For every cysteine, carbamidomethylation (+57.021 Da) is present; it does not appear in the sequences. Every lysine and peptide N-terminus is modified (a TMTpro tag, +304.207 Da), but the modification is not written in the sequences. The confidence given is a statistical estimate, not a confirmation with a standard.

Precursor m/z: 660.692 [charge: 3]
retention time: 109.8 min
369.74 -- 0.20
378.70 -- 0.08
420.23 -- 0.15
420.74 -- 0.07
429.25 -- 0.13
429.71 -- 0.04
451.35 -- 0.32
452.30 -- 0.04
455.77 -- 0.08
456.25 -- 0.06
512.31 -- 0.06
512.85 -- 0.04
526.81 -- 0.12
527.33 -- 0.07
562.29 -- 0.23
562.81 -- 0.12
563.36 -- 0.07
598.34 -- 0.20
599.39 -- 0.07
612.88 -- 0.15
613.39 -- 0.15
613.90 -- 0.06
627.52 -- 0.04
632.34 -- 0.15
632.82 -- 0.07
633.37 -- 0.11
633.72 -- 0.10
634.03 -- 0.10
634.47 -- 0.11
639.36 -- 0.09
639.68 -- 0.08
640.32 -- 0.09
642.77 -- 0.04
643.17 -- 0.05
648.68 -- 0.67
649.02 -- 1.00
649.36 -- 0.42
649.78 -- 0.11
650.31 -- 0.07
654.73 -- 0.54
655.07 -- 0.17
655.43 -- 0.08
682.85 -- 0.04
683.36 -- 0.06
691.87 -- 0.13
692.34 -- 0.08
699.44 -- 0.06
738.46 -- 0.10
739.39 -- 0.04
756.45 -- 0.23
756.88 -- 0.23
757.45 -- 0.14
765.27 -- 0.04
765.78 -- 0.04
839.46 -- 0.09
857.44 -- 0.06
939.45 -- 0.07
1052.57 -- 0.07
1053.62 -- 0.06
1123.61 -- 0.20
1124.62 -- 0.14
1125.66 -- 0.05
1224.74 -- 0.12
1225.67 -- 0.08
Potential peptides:
* WFWDLATGTM[+15.9949]K, probability 99%
Elemental formula: C81[13C]14H140N16[15N]4O23S | Monoisotopic mass: 1979.0472 Da | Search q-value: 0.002 | Precursor neutral mass: 1979.054 Da
Ions assigned: 378.70 = y4 2+ | 420.23 = y5-H2O 2+ | 429.25 = y5 2+ | 451.35 = y1 | 452.30 = y1 isotope | 455.77 = y6-H2O 2+ | 512.31 = y7-H2O 2+ | 526.81 = b5 2+ | 562.29 = b6 2+ | 598.34 = y2 | 599.39 = y2 isotope | 612.88 = b7 2+ | 632.34 = b8-H2O 2+ | 654.73 = parent-H2O 3+ | 682.85 = b9-H2O 2+ | 691.87 = b9 2+ | 699.44 = y3 | 738.46 = y4-H2O | 756.45 = y4 | 839.46 = y5-H2O | 857.44 = y5 | 939.45 = b4 | 1052.57 = b5 | 1053.62 = b5 isotope | 1123.61 = b6 | 1124.62 = b6 isotope | 1224.74 = b7 | 1225.67 = b7 isotope

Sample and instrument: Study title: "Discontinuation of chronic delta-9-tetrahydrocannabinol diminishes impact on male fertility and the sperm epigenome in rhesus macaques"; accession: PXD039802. This sample is of Macaca mulatta origin. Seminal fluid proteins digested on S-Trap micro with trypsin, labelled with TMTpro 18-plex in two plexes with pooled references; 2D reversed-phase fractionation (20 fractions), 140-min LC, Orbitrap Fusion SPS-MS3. The sample: run type: fraction series; material: seminal fluid; mixed conditions: pre-THC, moderate THC, heavy THC and post-discontinuation samples plus pooled reference. enzyme=trypsin. Mass spectrometer used: Orbitrap Fusion. The fragment scans are low resolution (about ±0.5 m/z).